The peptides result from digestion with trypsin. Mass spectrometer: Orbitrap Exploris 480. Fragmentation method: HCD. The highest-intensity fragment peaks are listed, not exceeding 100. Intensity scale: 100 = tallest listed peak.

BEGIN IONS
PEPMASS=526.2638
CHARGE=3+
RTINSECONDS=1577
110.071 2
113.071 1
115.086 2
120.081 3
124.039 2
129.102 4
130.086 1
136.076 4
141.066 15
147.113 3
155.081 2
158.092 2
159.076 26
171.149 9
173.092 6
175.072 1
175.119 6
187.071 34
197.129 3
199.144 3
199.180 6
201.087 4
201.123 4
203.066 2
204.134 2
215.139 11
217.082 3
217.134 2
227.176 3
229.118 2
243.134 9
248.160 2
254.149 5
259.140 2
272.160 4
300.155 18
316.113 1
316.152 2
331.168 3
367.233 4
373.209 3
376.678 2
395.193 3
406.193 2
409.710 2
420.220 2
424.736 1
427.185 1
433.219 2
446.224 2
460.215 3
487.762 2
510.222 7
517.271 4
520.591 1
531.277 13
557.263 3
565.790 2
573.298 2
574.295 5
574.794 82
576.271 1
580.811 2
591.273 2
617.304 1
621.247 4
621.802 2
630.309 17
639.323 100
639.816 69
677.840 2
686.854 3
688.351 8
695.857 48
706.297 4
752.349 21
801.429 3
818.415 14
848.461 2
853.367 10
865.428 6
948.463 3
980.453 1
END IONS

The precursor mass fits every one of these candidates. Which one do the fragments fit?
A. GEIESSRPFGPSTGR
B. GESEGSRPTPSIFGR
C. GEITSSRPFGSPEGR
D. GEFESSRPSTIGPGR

It is A, GEIESSRPFGPSTGR. A count of matched b and y ions gives 13 for A, 3 for B, 5 for C and 3 for D.

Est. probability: 0.99
Fragment matches: [(120.081, "immonium F"), (155.081, "internal GP"), (158.092, "y1-NH3"), (159.076, "a2"), (175.072, "internal SS"), (175.119, "y1"), (187.071, "b2"), (215.139, "internal EI-CO"), (217.082, "internal ES"), (243.134, "internal EI"), (259.140, "y5++"), (272.160, "a3"), (300.155, "b3"), (409.710, "y8++"), (420.220, "y4"), (460.215, "internal ESSR"), (487.762, "y9++"), (517.271, "y5"), (520.591, "parent-NH3+++"), (531.277, "y10++"), (557.263, "y6-NH3"), (565.790, "y11-H2O++"), (574.295, "y6"), (574.794, "y11++"), (630.309, "y12-H2O++"), (686.854, "y13-H2O++"), (695.857, "y13++"), (818.415, "y8")]
Likely co-fragmented peptide: ADLLEDM(+15.99)TK (2+, m/z 526.25): y1 147.113, y2 248.160, y3 395.193, y4 510.222, y6 752.349, y7 865.428